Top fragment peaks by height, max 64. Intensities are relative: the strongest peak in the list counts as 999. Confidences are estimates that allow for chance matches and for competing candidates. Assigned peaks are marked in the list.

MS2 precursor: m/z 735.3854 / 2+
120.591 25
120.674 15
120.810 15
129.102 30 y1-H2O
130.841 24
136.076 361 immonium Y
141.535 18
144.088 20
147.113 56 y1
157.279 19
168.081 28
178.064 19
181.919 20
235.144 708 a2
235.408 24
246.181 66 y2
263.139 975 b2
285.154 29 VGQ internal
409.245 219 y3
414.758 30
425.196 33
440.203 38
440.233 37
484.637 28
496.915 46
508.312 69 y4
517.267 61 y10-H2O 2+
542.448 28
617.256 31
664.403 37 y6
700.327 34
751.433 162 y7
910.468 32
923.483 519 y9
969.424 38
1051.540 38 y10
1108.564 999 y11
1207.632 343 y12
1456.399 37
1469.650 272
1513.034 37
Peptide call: VYVGQGDSGVVYVK - 99%
Modified residues: none
Theoretical neutral mass: 1468.7562 Da
Error: +0.0 ppm
Share of listed intensity explained: 83%
Bond coverage: 10 of 13
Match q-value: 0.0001

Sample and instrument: The sample under study is from Arabidopsis thaliana. Experimental condition: strain: Col-0; extract: anti-YFP co-immunoprecipitate. The enzyme used for digestion was trypsin. These spectra were measured on Q Exactive. These are deconvoluted peaks, so an ion of higher charge, the precursor included, can appear at its 1+ m/z.